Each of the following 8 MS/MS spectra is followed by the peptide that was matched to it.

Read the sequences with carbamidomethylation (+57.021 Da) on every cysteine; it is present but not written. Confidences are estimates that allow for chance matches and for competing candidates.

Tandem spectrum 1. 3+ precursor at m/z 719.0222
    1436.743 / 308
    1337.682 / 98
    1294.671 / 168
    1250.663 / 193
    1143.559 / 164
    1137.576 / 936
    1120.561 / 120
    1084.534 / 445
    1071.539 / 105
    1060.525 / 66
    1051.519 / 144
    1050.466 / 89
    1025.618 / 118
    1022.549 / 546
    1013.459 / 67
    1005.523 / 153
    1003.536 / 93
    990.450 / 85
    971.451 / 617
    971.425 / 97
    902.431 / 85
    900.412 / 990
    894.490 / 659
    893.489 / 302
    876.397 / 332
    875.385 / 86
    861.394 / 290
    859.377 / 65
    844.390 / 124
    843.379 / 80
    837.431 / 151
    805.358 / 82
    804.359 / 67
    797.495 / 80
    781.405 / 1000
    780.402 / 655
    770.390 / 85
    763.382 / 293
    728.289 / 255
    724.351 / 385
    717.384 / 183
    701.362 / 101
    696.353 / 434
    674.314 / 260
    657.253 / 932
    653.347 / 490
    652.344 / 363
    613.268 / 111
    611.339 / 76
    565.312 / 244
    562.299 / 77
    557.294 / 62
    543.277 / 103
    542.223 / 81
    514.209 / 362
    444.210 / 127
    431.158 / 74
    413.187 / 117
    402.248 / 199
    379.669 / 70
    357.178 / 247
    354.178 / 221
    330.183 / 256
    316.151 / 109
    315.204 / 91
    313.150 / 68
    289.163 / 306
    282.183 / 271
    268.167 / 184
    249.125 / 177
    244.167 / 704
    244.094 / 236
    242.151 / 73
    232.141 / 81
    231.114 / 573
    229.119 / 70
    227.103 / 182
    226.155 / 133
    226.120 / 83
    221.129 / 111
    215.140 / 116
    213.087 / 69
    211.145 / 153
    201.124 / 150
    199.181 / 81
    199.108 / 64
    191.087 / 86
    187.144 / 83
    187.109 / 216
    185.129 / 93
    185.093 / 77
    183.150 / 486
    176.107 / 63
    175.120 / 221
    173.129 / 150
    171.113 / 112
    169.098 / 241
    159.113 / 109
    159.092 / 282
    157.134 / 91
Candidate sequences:
1) FTVPAGQCPIIAPEWEDPK - high
Theoretical neutral mass: 2154.0456 Da
Precursor error: -0.4 ppm
Intensity explained: 34%
Bonds covered: 8 of 18
Interpreted peaks: 159.092 is imm(W) | 221.129 is a2 | 226.120 is int PAG | 226.155 is y2-H2O | 231.114 is b2-H2O | 244.167 is y2 | 249.125 is b2 | 268.167 is int VPA | 282.183 is int IAP | 330.183 is b3-H2O | 354.178 is int PAGQ | 431.158 is int WED | 514.209 is int PAGQC | 542.223 is int PEWE | 657.253 is int PEWED | 674.314 is y5 | 701.362 is b7 | 843.379 is b8-H2O | 861.394 is b8 | 900.412 is y7 | 971.451 is y8 | 1071.539 is b10 | 1084.534 is y9 | 1294.671 is y11

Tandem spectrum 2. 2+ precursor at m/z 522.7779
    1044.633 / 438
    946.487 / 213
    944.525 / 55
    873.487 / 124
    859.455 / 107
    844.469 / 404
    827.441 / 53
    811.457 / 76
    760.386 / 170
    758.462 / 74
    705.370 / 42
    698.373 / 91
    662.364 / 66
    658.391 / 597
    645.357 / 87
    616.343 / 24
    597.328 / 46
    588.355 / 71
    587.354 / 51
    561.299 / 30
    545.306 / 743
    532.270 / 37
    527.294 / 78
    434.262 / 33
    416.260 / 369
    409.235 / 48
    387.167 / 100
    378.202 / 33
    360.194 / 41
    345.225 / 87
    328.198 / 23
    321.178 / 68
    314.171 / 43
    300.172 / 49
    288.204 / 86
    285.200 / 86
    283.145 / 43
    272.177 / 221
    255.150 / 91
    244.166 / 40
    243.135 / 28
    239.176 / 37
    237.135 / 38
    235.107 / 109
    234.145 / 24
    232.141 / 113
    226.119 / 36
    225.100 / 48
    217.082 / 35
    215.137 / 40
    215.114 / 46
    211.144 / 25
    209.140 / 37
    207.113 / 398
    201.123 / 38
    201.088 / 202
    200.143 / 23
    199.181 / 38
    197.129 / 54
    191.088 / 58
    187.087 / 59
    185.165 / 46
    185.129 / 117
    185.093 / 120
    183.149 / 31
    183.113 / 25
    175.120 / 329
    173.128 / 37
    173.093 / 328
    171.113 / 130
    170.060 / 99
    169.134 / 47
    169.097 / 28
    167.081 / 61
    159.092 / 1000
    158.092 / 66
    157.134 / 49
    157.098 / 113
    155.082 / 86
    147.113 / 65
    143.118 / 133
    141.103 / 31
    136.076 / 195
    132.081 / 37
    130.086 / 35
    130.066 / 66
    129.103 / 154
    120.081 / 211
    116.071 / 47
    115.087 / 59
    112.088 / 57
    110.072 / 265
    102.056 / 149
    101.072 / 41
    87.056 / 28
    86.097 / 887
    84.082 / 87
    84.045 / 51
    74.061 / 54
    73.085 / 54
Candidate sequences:
1) AEWLEAIGR - very high
Theoretical neutral mass: 1043.5400 Da
Precursor error: +1.2 ppm
Intensity explained: 54%
Bonds covered: 7 of 8
Interpreted peaks: 84.045 is imm(E-H2O) | 86.097 is imm(L/I) | 102.056 is imm(E) | 112.088 is imm(R-NH3) | 143.118 is int IG-CO | 157.134 is int AI-CO | 158.092 is y1-NH3 | 159.092 is imm(W) | 171.113 is int IG | 173.093 is a2 | 175.120 is y1 | 185.129 is int AI | 201.088 is b2 | 215.114 is y2-NH3 | 232.141 is y2 | 243.135 is int LE | 272.177 is int WL-CO | 300.172 is int WL | 314.171 is int LEA | 328.198 is y3-NH3 | 345.225 is y3 | 387.167 is b3 | 416.260 is y4 | 527.294 is y5-H2O | 545.306 is y5 | 658.391 is y6 | 827.441 is y7-NH3 | 844.469 is y7

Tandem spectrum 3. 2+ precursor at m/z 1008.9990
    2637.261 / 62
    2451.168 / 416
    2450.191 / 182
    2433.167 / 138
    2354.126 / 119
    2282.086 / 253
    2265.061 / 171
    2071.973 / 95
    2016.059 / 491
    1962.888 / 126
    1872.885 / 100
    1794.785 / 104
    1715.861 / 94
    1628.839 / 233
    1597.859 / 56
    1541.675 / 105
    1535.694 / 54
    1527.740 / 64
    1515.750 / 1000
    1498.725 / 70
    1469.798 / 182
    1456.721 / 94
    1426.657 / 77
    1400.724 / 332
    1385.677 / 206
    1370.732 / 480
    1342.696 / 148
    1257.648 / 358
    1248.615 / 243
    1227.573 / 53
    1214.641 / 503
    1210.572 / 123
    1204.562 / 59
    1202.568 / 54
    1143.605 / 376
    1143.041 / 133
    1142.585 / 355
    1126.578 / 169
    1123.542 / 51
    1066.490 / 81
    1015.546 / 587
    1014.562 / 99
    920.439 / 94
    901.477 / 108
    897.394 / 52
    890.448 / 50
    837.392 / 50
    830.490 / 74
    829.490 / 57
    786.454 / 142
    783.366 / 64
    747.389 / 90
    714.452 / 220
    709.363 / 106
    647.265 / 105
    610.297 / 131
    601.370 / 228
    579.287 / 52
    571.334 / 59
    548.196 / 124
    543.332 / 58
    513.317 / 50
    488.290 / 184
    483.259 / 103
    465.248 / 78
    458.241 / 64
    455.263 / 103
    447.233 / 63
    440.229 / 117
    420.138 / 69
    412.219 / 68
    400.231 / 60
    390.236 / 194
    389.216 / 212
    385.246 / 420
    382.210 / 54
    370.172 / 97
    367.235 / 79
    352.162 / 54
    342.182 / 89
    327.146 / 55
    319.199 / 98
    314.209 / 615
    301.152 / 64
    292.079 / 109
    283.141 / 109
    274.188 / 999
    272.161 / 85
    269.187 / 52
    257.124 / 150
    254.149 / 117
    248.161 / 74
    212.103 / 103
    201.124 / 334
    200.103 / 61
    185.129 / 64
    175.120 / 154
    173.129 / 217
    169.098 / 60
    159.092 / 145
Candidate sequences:
1) MCQQVIDGALDTTAIQRP - high
Theoretical neutral mass: 2015.9768 Da
Precursor error: +3.3 ppm
Intensity explained: 12%
Bonds covered: 10 of 17
Interpreted peaks: 292.079 is b2 | 400.231 is y3 | 420.138 is b3 | 513.317 is y4 | 548.196 is b4 | 647.265 is b5 | 786.454 is y7 | 901.477 is y8 | 1014.562 is y9 | 1257.648 is y12 | 1370.732 is y13 | 1469.798 is y14 | 1597.859 is y15

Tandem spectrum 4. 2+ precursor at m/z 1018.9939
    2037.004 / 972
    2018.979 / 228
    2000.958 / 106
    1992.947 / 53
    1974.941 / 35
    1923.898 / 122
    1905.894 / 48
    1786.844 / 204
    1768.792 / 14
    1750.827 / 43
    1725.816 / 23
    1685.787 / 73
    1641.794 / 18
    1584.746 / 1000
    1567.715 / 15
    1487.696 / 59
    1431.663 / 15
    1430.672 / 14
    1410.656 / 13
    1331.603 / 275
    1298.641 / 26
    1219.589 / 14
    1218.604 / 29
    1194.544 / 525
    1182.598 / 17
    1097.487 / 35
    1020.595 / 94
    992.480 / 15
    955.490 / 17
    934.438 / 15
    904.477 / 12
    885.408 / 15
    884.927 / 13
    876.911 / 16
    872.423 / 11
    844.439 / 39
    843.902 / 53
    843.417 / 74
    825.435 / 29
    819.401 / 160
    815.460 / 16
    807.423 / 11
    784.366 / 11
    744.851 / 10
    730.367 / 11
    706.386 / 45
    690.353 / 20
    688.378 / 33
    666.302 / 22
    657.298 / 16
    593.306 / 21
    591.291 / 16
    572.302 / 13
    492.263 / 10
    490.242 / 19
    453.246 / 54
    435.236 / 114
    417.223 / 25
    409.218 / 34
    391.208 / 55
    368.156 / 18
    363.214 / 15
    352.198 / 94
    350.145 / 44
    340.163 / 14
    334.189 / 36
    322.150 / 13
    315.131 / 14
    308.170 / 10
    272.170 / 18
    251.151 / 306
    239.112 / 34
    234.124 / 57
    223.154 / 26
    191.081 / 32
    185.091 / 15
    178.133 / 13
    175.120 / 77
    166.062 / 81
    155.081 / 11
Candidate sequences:
1) IHTTPGVHPYDEVTWER - very high
Theoretical neutral mass: 2035.9752 Da
Precursor error: -1.0 ppm
Intensity explained: 60%
Bonds covered: 14 of 16
Interpreted peaks: 155.081 is int PG | 175.120 is y1 | 223.154 is a2 | 239.112 is int HT | 251.151 is b2 | 322.150 is int HTT-H2O | 334.189 is b3-H2O | 340.163 is int HTT | 352.198 is b3 | 391.208 is int PGVH | 435.236 is b4-H2O | 453.246 is b4 | 490.242 is y3 | 591.291 is y4 | 657.298 is y10-H2O++ | 666.302 is y10++ | 688.378 is b7-H2O | 690.353 is y5 | 706.386 is b7 | 784.366 is y13-NH3++ | 819.401 is y6 | 825.435 is b8-H2O | 884.927 is y15-H2O++ | 885.408 is y15-NH3++ | 1097.487 is y8 | 1194.544 is y9 | 1218.604 is b11 | 1331.603 is y10 | 1430.672 is y11 | 1487.696 is y12 | 1567.715 is y13-NH3 | 1584.746 is y13 | 1685.787 is y14 | 1786.844 is y15 | 1905.894 is y16-H2O | 1923.898 is y16

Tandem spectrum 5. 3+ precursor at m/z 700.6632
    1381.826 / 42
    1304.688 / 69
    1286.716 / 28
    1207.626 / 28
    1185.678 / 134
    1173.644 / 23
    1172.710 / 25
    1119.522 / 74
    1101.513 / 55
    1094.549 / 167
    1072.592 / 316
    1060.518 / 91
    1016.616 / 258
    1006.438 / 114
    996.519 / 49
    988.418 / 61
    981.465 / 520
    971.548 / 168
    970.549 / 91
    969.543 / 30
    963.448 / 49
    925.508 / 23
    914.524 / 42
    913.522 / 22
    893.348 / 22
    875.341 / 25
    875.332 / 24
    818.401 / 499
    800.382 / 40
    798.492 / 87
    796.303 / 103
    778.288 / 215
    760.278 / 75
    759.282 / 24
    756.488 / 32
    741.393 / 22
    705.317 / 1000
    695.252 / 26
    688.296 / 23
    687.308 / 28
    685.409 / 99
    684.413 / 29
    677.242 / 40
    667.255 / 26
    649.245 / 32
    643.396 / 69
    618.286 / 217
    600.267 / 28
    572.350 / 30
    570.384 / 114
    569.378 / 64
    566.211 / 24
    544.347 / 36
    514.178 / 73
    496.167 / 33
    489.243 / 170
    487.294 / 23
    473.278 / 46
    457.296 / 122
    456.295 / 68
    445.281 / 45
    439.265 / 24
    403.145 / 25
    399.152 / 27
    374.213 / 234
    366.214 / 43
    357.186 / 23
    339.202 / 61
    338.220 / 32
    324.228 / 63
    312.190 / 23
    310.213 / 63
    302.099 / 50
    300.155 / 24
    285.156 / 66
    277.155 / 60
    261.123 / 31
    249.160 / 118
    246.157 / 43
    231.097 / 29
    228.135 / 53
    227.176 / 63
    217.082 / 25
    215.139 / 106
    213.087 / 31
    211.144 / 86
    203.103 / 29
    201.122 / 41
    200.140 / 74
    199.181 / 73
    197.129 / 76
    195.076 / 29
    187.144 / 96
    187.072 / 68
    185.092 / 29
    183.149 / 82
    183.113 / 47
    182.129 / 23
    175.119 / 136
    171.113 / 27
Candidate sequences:
1) ETGEDYTPLLYLSEDQAR - very high
Theoretical neutral mass: 2098.9695 Da
Precursor error: -0.8 ppm
Intensity explained: 60%
Bonds covered: 13 of 17
Interpreted peaks: 175.119 is y1 | 183.113 is int LS-H2O | 183.149 is int PL-CO | 187.072 is int GE | 199.181 is int LL-CO | 201.122 is int LS | 203.103 is a2 | 211.144 is int PL | 213.087 is b2-H2O | 217.082 is int SE | 227.176 is int LL | 231.097 is b2 | 246.157 is y2 | 249.160 is int LY-CO | 277.155 is int LY | 302.099 is int GED | 312.190 is int TPL | 324.228 is int PLL | 357.186 is y3-NH3 | 374.213 is y3 | 399.152 is b4-H2O | 403.145 is int TGED | 487.294 is int PLLY | 489.243 is y4 | 514.178 is b5-H2O | 618.286 is y5 | 667.255 is a6 | 677.242 is b6-H2O | 687.308 is y6-H2O | 688.296 is y6-NH3 | 695.252 is b6 | 705.317 is y6 | 778.288 is b7-H2O | 796.303 is b7 | 818.401 is y7 | 875.341 is b8-H2O | 893.348 is b8 | 963.448 is y8-H2O | 981.465 is y8 | 988.418 is b9-H2O | 1006.438 is b9 | 1094.549 is y9 | 1101.513 is b10-H2O | 1119.522 is b10 | 1207.626 is y10 | 1304.688 is y11

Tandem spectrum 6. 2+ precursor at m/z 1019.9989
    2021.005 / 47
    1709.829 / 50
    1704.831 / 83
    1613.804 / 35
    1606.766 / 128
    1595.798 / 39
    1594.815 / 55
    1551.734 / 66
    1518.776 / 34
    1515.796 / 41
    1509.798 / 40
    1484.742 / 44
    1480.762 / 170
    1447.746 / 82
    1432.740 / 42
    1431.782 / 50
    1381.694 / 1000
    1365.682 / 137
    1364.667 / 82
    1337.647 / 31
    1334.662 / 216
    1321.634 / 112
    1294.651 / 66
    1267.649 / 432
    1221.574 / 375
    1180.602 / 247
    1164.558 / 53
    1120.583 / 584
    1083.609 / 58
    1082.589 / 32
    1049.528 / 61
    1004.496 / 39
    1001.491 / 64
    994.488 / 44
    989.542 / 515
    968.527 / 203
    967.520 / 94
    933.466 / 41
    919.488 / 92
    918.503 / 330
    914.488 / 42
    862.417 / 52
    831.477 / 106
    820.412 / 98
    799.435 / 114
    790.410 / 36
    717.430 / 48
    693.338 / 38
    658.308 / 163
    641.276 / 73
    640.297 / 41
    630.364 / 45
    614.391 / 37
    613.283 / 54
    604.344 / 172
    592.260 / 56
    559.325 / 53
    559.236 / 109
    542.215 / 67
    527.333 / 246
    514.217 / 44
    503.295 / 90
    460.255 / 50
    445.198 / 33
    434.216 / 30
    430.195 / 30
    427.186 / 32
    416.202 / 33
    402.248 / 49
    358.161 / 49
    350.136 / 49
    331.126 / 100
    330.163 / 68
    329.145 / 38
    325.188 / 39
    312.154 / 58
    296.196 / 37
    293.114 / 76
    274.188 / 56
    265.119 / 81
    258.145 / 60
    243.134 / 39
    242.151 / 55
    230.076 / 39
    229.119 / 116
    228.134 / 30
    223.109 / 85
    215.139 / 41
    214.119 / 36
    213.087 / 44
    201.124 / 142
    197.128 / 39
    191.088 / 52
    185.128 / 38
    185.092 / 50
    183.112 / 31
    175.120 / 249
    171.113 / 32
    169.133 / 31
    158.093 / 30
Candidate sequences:
1) DLTDNVNFMASNLTTQVR - very high
Theoretical neutral mass: 2037.9790 Da
Precursor error: +2.1 ppm
Intensity explained: 54%
Bonds covered: 16 of 17
Interpreted peaks: 158.093 is y1-NH3 | 175.120 is y1 | 197.128 is int LT-H2O | 201.124 is a2 | 214.119 is int NV | 215.139 is int LT | 228.134 is int NL | 229.119 is b2 | 230.076 is int DN | 274.188 is y2 | 312.154 is b3-H2O | 329.145 is int DNV | 330.163 is b3 | 331.126 is int TDN | 402.248 is y3 | 427.186 is b4-H2O | 430.195 is int TDNV | 445.198 is b4 | 503.295 is y4 | 542.215 is b5-NH3 | 559.236 is b5 | 604.344 is y5 | 640.297 is b6-H2O | 641.276 is b6-NH3 | 658.308 is b6 | 717.430 is y6 | 831.477 is y7 | 918.503 is y8 | 989.542 is y9 | 1120.583 is y10 | 1267.649 is y11 | 1364.667 is y12-NH3 | 1381.694 is y12 | 1480.762 is y13 | 1594.815 is y14 | 1709.829 is y15

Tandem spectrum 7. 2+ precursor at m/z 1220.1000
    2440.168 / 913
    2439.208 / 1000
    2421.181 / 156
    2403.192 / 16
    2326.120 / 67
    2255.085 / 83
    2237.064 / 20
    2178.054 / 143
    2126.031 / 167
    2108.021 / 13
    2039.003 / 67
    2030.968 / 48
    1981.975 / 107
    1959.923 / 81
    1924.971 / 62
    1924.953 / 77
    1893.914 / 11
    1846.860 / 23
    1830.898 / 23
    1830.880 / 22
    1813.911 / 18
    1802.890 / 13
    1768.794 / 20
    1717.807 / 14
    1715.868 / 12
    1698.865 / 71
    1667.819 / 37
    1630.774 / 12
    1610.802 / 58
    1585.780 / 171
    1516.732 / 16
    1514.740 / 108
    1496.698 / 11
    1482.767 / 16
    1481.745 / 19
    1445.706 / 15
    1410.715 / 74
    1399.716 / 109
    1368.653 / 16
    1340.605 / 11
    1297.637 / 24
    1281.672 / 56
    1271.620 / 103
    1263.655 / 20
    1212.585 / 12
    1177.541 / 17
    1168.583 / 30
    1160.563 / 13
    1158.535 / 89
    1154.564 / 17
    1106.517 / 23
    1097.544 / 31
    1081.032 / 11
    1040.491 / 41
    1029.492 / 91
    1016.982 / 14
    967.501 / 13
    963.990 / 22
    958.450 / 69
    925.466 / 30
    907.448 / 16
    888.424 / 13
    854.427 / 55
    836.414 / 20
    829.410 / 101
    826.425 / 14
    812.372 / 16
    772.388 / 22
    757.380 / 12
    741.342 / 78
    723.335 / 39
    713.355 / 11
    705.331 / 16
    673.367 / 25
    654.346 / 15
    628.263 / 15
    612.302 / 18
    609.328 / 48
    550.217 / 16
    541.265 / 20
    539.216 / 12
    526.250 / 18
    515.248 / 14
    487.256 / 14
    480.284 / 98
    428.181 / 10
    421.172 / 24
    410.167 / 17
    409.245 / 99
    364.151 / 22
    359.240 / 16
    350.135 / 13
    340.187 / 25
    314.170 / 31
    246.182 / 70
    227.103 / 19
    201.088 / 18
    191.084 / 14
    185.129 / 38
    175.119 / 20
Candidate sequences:
1) IAESGGPELADKLEAEGYEAYVK - very high
Theoretical neutral mass: 2438.1853 Da
Precursor error: +0.1 ppm
Intensity explained: 67%
Bonds covered: 21 of 22
Interpreted peaks: 185.129 is b2 | 201.088 is int AE | 227.103 is int PE | 246.182 is y2 | 314.170 is b3 | 340.187 is int PEL | 350.135 is int EGY | 364.151 is int YEA | 409.245 is y3 | 421.172 is int AEGY | 480.284 is y4 | 487.256 is a6 | 515.248 is b6 | 526.250 is int PELAD | 609.328 is y5 | 612.302 is b7 | 654.346 is int PELADK | 723.335 is b8-H2O | 741.342 is b8 | 772.388 is y6 | 829.410 is y7 | 836.414 is b9-H2O | 854.427 is b9 | 907.448 is b10-H2O | 925.466 is b10 | 958.450 is y8 | 1029.492 is y9 | 1040.491 is b11 | 1154.564 is y22-H2O++ | 1158.535 is y10 | 1168.583 is b12 | 1263.655 is b13-H2O | 1271.620 is y11 | 1281.672 is b13 | 1399.716 is y12 | 1410.715 is b14 | 1481.745 is b15 | 1514.740 is y13 | 1585.780 is y14 | 1610.802 is b16 | 1667.819 is b17 | 1698.865 is y15 | 1802.890 is a18 | 1830.880 is b18 | 1924.953 is y17 | 1959.923 is b19 | 1981.975 is y18 | 2030.968 is b20 | 2039.003 is y19 | 2108.021 is y20-H2O | 2126.031 is y20 | 2237.064 is y21-H2O | 2255.085 is y21 | 2326.120 is y22 | 2439.208 is p

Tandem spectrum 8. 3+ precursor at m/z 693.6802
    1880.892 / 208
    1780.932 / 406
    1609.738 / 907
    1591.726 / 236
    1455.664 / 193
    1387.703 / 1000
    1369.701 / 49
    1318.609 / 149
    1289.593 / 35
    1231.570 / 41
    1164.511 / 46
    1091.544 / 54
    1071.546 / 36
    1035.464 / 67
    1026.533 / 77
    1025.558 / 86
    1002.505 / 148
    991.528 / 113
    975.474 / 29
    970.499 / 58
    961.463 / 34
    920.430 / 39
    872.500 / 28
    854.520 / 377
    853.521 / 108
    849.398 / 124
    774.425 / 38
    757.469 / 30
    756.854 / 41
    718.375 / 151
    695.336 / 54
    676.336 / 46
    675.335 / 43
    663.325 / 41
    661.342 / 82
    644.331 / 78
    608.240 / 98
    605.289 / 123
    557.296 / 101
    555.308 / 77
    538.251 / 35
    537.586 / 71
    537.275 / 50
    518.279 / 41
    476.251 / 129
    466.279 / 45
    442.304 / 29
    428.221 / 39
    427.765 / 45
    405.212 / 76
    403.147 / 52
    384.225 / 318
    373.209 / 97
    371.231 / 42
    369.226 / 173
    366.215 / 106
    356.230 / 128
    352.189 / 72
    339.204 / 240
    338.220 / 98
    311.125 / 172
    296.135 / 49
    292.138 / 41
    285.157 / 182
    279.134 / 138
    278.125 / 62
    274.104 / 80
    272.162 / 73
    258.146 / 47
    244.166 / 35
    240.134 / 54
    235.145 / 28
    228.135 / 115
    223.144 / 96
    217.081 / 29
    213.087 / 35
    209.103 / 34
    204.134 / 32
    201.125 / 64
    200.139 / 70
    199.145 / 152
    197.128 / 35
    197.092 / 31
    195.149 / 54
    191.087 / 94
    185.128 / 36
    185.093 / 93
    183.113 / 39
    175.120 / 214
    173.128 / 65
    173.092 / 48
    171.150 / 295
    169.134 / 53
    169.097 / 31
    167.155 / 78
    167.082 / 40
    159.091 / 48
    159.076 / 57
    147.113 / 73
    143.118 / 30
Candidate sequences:
1) VVTGLPGHSNDFHLEAGGSGK - very high
Theoretical neutral mass: 2078.0181 Da
Precursor error: +0.3 ppm
Intensity explained: 34%
Bonds covered: 14 of 20
Interpreted peaks: 147.113 is y1 | 171.150 is a2 | 199.145 is b2 | 204.134 is y2 | 240.134 is int VTG-H2O | 258.146 is int VTG | 272.162 is int TGL | 339.204 is b4-H2O | 371.231 is int VTGL | 405.212 is y5 | 428.221 is y9++ | 476.251 is y6 | 605.289 is y7 | 608.240 is int PGHSND | 718.375 is y8 | 756.854 is y15++ | 1002.505 is y10 | 1231.570 is y12 | 1318.609 is y13 | 1455.664 is y14 | 1591.726 is y16-H2O | 1609.738 is y16 | 1880.892 is y19

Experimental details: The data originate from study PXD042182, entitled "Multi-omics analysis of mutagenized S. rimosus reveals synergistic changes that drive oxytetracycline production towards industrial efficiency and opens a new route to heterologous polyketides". Material from Streptomyces rimosus subsp. rimosus was analysed. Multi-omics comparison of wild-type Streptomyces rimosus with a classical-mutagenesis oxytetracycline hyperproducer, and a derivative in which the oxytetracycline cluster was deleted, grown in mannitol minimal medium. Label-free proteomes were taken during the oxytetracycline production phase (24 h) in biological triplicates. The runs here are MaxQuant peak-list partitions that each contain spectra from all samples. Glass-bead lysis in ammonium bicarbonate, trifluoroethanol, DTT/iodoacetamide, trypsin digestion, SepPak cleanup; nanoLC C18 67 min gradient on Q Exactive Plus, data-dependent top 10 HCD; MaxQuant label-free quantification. The protease here was trypsin. Fragment peaks have been charge-reduced to 1+ wherever their charge could be determined.